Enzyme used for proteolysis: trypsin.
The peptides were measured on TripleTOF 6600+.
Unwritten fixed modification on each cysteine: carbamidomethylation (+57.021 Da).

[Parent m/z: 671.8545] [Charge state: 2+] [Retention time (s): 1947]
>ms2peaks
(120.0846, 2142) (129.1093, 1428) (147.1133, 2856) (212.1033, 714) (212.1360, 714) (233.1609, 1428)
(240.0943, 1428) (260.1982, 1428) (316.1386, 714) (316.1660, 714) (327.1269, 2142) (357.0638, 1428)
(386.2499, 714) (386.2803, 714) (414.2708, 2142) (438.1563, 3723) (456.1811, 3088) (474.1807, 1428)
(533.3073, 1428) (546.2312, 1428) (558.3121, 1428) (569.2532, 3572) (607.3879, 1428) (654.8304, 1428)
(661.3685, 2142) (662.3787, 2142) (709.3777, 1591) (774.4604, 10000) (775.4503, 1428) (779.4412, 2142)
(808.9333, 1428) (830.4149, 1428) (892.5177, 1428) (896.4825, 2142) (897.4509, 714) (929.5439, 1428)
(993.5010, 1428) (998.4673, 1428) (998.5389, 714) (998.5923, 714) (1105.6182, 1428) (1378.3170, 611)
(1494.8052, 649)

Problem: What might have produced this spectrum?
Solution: [Gln->pyro-Glu]-QQSELIQCLIK (0.99)

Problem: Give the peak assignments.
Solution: 147.1133 y1 +K, 260.1982 y2 +I, 533.3073 y4 +CL, 661.3685 y5 +Q, 774.4604 y6 +I, 240.0943 b2 +[Gln->pyro-Glu]-QQ, 327.1269 b3 +S, 456.1811 b4 +E, 569.2532 b5 +L, 438.1563 b4-18, 212.1033 a2

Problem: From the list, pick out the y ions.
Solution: y1, y2, y4, y5 and y6.

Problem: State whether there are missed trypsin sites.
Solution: No missed sites.

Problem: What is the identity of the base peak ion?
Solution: m/z 774.4604 is y6: the last 6 residues (IQCLIK), charge 1+.